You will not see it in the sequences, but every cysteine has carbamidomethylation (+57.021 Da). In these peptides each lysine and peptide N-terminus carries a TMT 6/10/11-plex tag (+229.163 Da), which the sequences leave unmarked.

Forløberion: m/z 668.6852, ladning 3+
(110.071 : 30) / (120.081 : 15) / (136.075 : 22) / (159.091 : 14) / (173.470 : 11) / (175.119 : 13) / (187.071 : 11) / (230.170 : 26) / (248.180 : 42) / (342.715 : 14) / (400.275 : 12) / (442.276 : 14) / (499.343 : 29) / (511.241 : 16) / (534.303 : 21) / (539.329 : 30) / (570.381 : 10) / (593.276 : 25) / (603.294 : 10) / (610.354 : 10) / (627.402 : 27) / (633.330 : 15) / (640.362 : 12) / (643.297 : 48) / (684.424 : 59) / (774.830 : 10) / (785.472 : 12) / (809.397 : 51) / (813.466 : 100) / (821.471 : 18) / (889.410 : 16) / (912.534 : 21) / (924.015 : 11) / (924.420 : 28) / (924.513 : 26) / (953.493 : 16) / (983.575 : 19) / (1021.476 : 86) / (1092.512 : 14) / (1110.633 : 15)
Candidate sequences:
  VAVQGEVAPDGSMPVYR [0.99]
Monoisotopic mass: 2003.0349 Da
Precursor error: -0.6 ppm
Cleavages seen: 11 of 16
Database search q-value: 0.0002
Protein: Fe2OG dioxygenase domain-containing protein (CTHT_0047190, G0S9U3)
Protein positions: 610-626
Protein's organism: Chaetomium thermophilum
Neutral mass: 2003.034 Da
Assignments:
136.075  immonium Y
175.119  y1
187.071  internal GE
230.170  tag ion
400.275  b2
499.343  b3
511.241  y9++
534.303  y4
627.402  b4
684.424  b5
785.472  a6
809.397  y7
813.466  b6
912.534  b7
924.420  y8
983.575  b8
1021.476  y9
1092.512  y10

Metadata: The sample material stems from Thermochaetoides thermophila. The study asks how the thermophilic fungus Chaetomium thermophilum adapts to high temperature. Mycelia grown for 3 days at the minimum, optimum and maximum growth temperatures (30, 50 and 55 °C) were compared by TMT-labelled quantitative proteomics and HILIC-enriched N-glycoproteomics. Conditions of this sample: strain: CGMCC 3.17990; material: mycelium; medium: CCM medium; time: 3 days growth; temperature: 30, 50 and 55 °C mixed in one TMT set; fraction: 15. The protein sample was treated with trypsin for digestion. Spectra were acquired by HCD fragmentation; the instrument was Q Exactive Plus.